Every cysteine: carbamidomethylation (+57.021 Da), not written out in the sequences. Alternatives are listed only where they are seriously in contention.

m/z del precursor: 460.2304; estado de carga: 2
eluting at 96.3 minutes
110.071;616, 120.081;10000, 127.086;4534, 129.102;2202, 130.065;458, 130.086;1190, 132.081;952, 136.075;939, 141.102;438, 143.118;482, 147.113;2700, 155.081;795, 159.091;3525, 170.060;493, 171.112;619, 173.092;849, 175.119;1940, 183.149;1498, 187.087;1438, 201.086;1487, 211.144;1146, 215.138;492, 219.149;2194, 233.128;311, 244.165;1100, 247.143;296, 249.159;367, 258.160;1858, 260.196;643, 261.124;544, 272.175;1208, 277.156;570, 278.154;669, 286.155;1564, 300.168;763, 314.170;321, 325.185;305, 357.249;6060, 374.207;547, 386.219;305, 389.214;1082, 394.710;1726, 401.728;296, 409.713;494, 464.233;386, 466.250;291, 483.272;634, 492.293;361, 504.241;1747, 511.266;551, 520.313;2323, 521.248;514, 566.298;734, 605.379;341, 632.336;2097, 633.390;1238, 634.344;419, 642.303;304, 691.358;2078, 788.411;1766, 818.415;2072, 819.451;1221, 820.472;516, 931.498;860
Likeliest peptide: MPGLGWMK, 0.99
Modifications: none
Calculated monoisotopic mass: 918.4456 Da
Bond coverage: 7 of 7
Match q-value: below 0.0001
Source protein: Protein prune homolog 2 (Prune2, Q52KR3)
Organism: Mus musculus
Observed mass: 918.446 Da
Explained peaks: y1-H2O at 129.102; y1-NH3 at 130.086; y1 at 147.113; imm(W) at 159.091; y2-NH3 at 261.124; y2 at 278.154; y7²⁺ at 394.710; y3 at 464.233; y4 at 521.248; y5 at 634.344; b6 at 642.303; y6 at 691.358; y7 at 788.411
Likely also present: FVAELWKDVDR (3+, m/z 459.91): y1 at 175.119; b2 at 247.143; y3 at 389.214; y4 at 504.241; y5 at 632.336; y6 at 818.415; y7 at 931.498

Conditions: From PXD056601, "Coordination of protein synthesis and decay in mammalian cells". Organism of origin: Mus musculus. Digestion protease: trypsin. Instrument = Orbitrap Exploris 480; fragmentation = HCD.